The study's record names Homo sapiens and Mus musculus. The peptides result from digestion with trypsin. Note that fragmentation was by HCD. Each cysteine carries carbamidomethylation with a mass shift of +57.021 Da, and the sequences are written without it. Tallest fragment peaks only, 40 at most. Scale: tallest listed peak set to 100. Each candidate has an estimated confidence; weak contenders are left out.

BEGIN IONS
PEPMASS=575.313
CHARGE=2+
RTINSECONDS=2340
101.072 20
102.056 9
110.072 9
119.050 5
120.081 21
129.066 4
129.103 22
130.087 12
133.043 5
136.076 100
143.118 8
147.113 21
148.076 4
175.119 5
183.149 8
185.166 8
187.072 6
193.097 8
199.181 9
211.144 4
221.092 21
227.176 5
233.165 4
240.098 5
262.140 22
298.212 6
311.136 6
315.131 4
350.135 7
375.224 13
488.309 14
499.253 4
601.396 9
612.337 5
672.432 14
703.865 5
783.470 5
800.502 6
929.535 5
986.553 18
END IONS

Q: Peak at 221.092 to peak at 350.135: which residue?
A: Delta = 129.043; match: glutamate (E) (residue mass 129.043).

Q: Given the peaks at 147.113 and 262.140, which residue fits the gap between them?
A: The spacing comes out at 115.027. That corresponds to aspartate (D), residue mass 115.027.

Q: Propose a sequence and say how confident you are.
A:
  YGEQALLIDK (confidence 99%)

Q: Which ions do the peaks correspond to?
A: immonium Q 101.07 | immonium E 102.06 | y(1)-H2O+ 129.10 | y(1)-NH3+ 130.09 | immonium Y 136.08 | y(1)+ 147.11 | int GE 187.07 | a(2)+ 193.10 | int LL-CO 199.18 | b(2)+ 221.09 | int LL 227.18 | y(2)+ 262.14 | int ALL 298.21 | int GEQ 315.13 | b(3)+ 350.14 | y(3)+ 375.22 | y(4)+ 488.31 | y(5)+ 601.40 | y(6)+ 672.43 | y(8)+ 929.54 | y(9)+ 986.55

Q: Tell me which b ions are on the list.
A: b2 and b3.